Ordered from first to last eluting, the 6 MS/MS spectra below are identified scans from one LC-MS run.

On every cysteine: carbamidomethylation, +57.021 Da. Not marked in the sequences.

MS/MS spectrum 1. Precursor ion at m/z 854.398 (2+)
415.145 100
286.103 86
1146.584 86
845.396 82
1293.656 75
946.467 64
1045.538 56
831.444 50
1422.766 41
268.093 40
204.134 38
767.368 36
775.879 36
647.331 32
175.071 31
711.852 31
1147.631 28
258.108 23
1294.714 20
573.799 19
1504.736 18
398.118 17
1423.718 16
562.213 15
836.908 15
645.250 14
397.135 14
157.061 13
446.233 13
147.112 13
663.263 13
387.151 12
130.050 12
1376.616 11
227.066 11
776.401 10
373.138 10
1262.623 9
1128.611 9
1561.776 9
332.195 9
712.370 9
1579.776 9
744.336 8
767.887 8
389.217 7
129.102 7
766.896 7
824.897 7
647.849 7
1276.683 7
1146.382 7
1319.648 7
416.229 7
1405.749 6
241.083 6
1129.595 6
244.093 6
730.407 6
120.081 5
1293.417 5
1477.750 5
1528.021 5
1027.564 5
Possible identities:
- (ac)-DQEFTVDTRGAGGQGK, secure
Backbone bonds with an ion: 12 of 15 | Taxon: Homo sapiens | Residues the ladder does not order: T8-A11
Matched peaks:
415.145 100 b3
286.103 86 b2
1146.584 86 y12
845.396 82 precursor-H2O++
1293.656 75 y13
946.467 64 y10
1045.538 56 y11
831.444 50 y9
1422.766 41 unknown
268.093 40 b2-H2O
204.134 38 y2
767.368 36 y15-NH3++
775.879 36 y15++
647.331 32 y13++
175.071 31 unknown
711.852 31 y14++
1147.631 28 unknown
258.108 23 a2
1294.714 20 unknown
573.799 19 y12++
1504.736 18 unknown
398.118 17 b3-NH3
1423.718 16 unknown
562.213 15 b4
836.908 15 unknown
645.250 14 b5-H2O
397.135 14 b3-H2O
157.061 13 unknown
446.233 13 y5
147.112 13 y1
663.263 13 b5
387.151 12 a3
130.050 12 a1
1376.616 11 b13
227.066 11 unknown
776.401 10 unknown
373.138 10 unknown
1262.623 9 unknown
1128.611 9 unknown
1561.776 9 unknown
332.195 9 y3
712.370 9 unknown
1579.776 9 unknown
744.336 8 unknown
767.887 8 unknown
389.217 7 y4
129.102 7 y1-H2O
766.896 7 unknown
824.897 7 unknown
647.849 7 unknown
1276.683 7 unknown
1146.382 7 unknown
1319.648 7 unknown
416.229 7 y9++
1405.749 6 unknown
241.083 6 unknown
1129.595 6 unknown
244.093 6 unknown
730.407 6 unknown
120.081 5 imm(F)
1293.417 5 unknown
1477.750 5 unknown
1528.021 5 unknown
1027.564 5 unknown

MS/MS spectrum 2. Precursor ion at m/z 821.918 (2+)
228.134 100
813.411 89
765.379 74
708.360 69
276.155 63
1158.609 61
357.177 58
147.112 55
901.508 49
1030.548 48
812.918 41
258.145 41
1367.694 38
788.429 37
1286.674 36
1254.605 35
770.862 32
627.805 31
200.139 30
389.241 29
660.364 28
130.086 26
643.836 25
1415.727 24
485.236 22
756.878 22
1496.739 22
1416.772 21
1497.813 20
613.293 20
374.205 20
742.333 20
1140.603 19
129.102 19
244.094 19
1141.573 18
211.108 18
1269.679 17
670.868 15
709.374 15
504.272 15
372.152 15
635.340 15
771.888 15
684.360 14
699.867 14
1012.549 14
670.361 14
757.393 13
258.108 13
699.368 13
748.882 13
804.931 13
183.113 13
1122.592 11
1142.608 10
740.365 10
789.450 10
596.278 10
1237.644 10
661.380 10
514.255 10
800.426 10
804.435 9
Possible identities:
- LNEQQELQRDIEK, probable
Backbone bonds with an ion: 12 of 12 | Taxon: Homo sapiens | Residues the ladder does not order: none
Matched peaks:
228.134 100 b2
813.411 89 precursor-NH3++
765.379 74 y12++
708.360 69 y11++
276.155 63 y2
1158.609 61 y9
357.177 58 b3
147.112 55 y1
901.508 49 y7
1030.548 48 y8
812.918 41 precursor-H2O++
258.145 41 y2-H2O
1367.694 38 b11
788.429 37 y6
1286.674 36 y10
1254.605 35 b10
770.862 32 unknown
627.805 31 b10++
200.139 30 a2
389.241 29 y3
660.364 28 y5
130.086 26 y1-NH3
643.836 25 y10++
1415.727 24 y11
485.236 22 b4
756.878 22 y12-NH3++
1496.739 22 b12
1416.772 21 unknown
1497.813 20 unknown
613.293 20 b5
374.205 20 unknown
742.333 20 b6
1140.603 19 y9-H2O
129.102 19 y1-H2O
244.094 19 internal-NE
1141.573 18 y9-NH3
211.108 18 b2-NH3
1269.679 17 unknown
670.868 15 unknown
709.374 15 unknown
504.272 15 y4
372.152 15 internal-NEQ
635.340 15 unknown
771.888 15 unknown
684.360 14 b11++
699.867 14 unknown
1012.549 14 y8-H2O
670.361 14 unknown
757.393 13 unknown
258.108 13 internal-EQ
699.368 13 unknown
748.882 13 b12++
804.931 13 unknown
183.113 13 unknown
1122.592 11 unknown
1142.608 10 unknown
740.365 10 b12-NH3++
789.450 10 unknown
596.278 10 b5-NH3
1237.644 10 unknown
661.380 10 unknown
514.255 10 unknown
800.426 10 unknown
804.435 9 unknown

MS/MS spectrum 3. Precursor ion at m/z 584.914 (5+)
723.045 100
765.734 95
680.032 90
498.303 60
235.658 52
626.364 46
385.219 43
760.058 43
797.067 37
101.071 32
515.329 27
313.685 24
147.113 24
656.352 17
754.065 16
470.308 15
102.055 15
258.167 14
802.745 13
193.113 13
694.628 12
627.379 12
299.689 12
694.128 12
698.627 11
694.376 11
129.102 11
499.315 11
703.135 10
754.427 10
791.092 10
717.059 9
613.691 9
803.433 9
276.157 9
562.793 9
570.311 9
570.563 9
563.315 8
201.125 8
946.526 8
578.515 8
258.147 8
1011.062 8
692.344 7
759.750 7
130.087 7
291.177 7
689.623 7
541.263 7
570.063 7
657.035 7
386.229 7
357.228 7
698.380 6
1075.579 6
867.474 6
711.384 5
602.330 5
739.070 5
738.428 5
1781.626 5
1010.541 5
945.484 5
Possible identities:
- LRDLQQEAETYRTRILELESSLEK, probable
Backbone bonds with an ion: 9 of 23 | Taxon: Homo sapiens | Residues the ladder does not order: L1-D3, E9-L18, E19-L22
Matched peaks:
723.045 100 y18+++
765.734 95 y19+++
680.032 90 y17+++
498.303 60 b4
235.658 52 unknown
626.364 46 b5
385.219 43 b3
760.058 43 unknown
797.067 37 unknown
101.071 32 imm(Q)
515.329 27 unknown
313.685 24 b5++
147.113 24 y1
656.352 17 y16+++
754.065 16 unknown
470.308 15 a4
102.055 15 imm(E)
258.167 14 unknown
802.745 13 unknown
193.113 13 b3++
694.628 12 unknown
627.379 12 unknown
299.689 12 unknown
694.128 12 unknown
698.627 11 unknown
694.376 11 unknown
129.102 11 y1-H2O
499.315 11 unknown
703.135 10 unknown
754.427 10 b6
791.092 10 unknown
717.059 9 unknown
613.691 9 unknown
803.433 9 unknown
276.157 9 y2
562.793 9 unknown
570.311 9 unknown
570.563 9 unknown
563.315 8 unknown
201.125 8 internal-SL
946.526 8 unknown
578.515 8 unknown
258.147 8 y2-H2O
1011.062 8 unknown
692.344 7 y6
759.750 7 unknown
130.087 7 y1-NH3
291.177 7 unknown
689.623 7 unknown
541.263 7 unknown
570.063 7 unknown
657.035 7 unknown
386.229 7 unknown
357.228 7 a3
698.380 6 unknown
1075.579 6 unknown
867.474 6 unknown
711.384 5 unknown
602.330 5 unknown
739.070 5 unknown
738.428 5 unknown
1781.626 5 unknown
1010.541 5 y17-H2O++
945.484 5 unknown

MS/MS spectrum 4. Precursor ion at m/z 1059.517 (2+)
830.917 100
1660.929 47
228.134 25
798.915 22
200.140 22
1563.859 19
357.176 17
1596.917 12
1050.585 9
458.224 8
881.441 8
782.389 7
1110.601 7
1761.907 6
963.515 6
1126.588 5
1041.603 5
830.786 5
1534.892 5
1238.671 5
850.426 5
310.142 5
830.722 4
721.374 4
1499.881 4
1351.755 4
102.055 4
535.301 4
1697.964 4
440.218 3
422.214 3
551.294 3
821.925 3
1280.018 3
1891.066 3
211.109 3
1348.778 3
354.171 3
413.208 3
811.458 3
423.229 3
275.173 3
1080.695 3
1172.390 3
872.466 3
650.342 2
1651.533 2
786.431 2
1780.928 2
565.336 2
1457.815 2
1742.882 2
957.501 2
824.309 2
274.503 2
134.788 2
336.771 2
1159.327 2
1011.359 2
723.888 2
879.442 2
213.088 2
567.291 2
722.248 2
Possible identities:
- NLETPPDLQFIEADLM(ox)QK, probable
Backbone bonds with an ion: 7 of 17 | Taxon: Homo sapiens | Residues the ladder does not order: N1-L2, P6-D14, Q17-K18
Matched peaks:
830.917 100 y14++
1660.929 47 unknown
228.134 25 b2
798.915 22 y14-CH4SO++
200.140 22 a2
1563.859 19 unknown
357.176 17 b3
1596.917 12 unknown
1050.585 9 unknown
458.224 8 b4
881.441 8 y15++
782.389 7 y13++
1110.601 7 unknown
1761.907 6 y15
963.515 6 unknown
1126.588 5 unknown
1041.603 5 unknown
830.786 5 unknown
1534.892 5 unknown
1238.671 5 unknown
850.426 5 unknown
310.142 5 internal-PPD
830.722 4 unknown
721.374 4 unknown
1499.881 4 unknown
1351.755 4 unknown
102.055 4 imm(E)
535.301 4 y4
1697.964 4 unknown
440.218 3 b4-H2O
422.214 3 y3
551.294 3 unknown
821.925 3 y14-H2O++
1280.018 3 unknown
1891.066 3 unknown
211.109 3 b2-NH3
1348.778 3 unknown
354.171 3 unknown
413.208 3 unknown
811.458 3 unknown
423.229 3 unknown
275.173 3 y2
1080.695 3 unknown
1172.390 3 unknown
872.466 3 unknown
650.342 2 unknown
1651.533 2 unknown
786.431 2 unknown
1780.928 2 unknown
565.336 2 unknown
1457.815 2 unknown
1742.882 2 unknown
957.501 2 unknown
824.309 2 unknown
274.503 2 unknown
134.788 2 unknown
336.771 2 unknown
1159.327 2 unknown
1011.359 2 unknown
723.888 2 unknown
879.442 2 unknown
213.088 2 internal-PD
567.291 2 unknown
722.248 2 unknown

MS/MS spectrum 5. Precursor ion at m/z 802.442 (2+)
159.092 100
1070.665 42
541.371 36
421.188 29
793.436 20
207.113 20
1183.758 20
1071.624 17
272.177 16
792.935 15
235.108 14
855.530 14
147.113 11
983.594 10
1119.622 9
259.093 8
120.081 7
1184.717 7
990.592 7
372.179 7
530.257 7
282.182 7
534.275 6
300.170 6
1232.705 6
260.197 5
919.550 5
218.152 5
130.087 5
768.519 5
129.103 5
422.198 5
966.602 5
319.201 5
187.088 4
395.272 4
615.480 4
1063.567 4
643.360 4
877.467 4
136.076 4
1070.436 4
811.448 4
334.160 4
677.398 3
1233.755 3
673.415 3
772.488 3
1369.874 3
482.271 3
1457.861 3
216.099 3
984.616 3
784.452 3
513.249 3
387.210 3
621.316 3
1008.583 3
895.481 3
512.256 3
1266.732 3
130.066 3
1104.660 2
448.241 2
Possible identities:
- SFWLSQSNIPALIK, secure
Backbone bonds with an ion: 8 of 13 | Taxon: Homo sapiens | Residues the ladder does not order: S1-F2, S7-I9, P10-L12
Matched peaks:
159.092 100 imm(W)
1070.665 42 unknown
541.371 36 y5
421.188 29 b3
793.436 20 precursor-H2O++
207.113 20 a2
1183.758 20 unknown
1071.624 17 unknown
272.177 16 internal-WL-CO
792.935 15 unknown
235.108 14 b2
855.530 14 y8
147.113 11 y1
983.594 10 y9
1119.622 9 unknown
259.093 8 unknown
120.081 7 imm(F)
1184.717 7 unknown
990.592 7 unknown
372.179 7 unknown
530.257 7 unknown
282.182 7 internal-IPA
534.275 6 b4
300.170 6 internal-WL
1232.705 6 unknown
260.197 5 y2
919.550 5 unknown
218.152 5 unknown
130.087 5 y1-NH3
768.519 5 unknown
129.103 5 y1-H2O
422.198 5 unknown
966.602 5 unknown
319.201 5 unknown
187.088 4 unknown
395.272 4 unknown
615.480 4 unknown
1063.567 4 unknown
643.360 4 unknown
877.467 4 unknown
136.076 4 unknown
1070.436 4 unknown
811.448 4 unknown
334.160 4 unknown
677.398 3 unknown
1233.755 3 unknown
673.415 3 unknown
772.488 3 unknown
1369.874 3 unknown
482.271 3 unknown
1457.861 3 unknown
216.099 3 internal-SQ
984.616 3 unknown
784.452 3 unknown
513.249 3 unknown
387.210 3 unknown
621.316 3 unknown
1008.583 3 unknown
895.481 3 unknown
512.256 3 unknown
1266.732 3 unknown
130.066 3 unknown
1104.660 2 unknown
448.241 2 unknown

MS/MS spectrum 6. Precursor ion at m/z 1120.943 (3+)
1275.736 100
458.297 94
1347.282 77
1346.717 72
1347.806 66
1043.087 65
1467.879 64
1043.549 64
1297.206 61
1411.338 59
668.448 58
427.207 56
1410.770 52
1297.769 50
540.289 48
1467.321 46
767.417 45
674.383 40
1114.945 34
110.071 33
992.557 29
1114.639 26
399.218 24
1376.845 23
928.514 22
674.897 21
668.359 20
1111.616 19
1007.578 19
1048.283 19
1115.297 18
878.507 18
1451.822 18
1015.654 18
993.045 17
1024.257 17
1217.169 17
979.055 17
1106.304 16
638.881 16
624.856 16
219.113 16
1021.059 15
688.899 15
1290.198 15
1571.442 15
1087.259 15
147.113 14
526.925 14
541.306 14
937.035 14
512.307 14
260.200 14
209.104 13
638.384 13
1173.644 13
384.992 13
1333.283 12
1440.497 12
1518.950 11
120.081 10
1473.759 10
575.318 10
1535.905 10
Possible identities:
- AFAHLQVPERVVPYFTQTPYSFLPLPTIK picked at isotope +1, probable
Backbone bonds with an ion: 15 of 28 | Taxon: Homo sapiens | Residues the ladder does not order: A1-F2, A3-H4, P8-R10, P13-T16, P19-L23, P24-L25, P26-T27
Matched peaks:
1275.736 100 y11
458.297 94 y4
1347.282 77 unknown
1346.717 72 b23++
1347.806 66 unknown
1043.087 65 unknown
1467.879 64 unknown
1043.549 64 unknown
1297.206 61 y22++
1411.338 59 unknown
668.448 58 unknown
427.207 56 b4
1410.770 52 y24++
1297.769 50 unknown
540.289 48 b5
1467.321 46 y25++
767.417 45 b7
674.383 40 b12++
1114.945 34 precursor-NH3+++
110.071 33 imm(H)
992.557 29 unknown
1114.639 26 unknown
399.218 24 a4
1376.845 23 unknown
928.514 22 b16++
674.897 21 unknown
668.359 20 b6
1111.616 19 unknown
1007.578 19 unknown
1048.283 19 unknown
1115.297 18 unknown
878.507 18 unknown
1451.822 18 unknown
1015.654 18 unknown
993.045 17 unknown
1024.257 17 unknown
1217.169 17 unknown
979.055 17 unknown
1106.304 16 unknown
638.881 16 unknown
624.856 16 b11++
219.113 16 b2
1021.059 15 unknown
688.899 15 y12++
1290.198 15 unknown
1571.442 15 unknown
1087.259 15 unknown
147.113 14 y1
526.925 14 unknown
541.306 14 unknown
937.035 14 unknown
512.307 14 unknown
260.200 14 y2
209.104 13 internal-AH
638.384 13 unknown
1173.644 13 unknown
384.992 13 unknown
1333.283 12 unknown
1440.497 12 unknown
1518.950 11 unknown
120.081 10 imm(F)
1473.759 10 unknown
575.318 10 b10++
1535.905 10 unknown

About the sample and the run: The sample under study is from Homo sapiens. The enzyme used for digestion was trypsin. MS2 fragmentation method: HCD.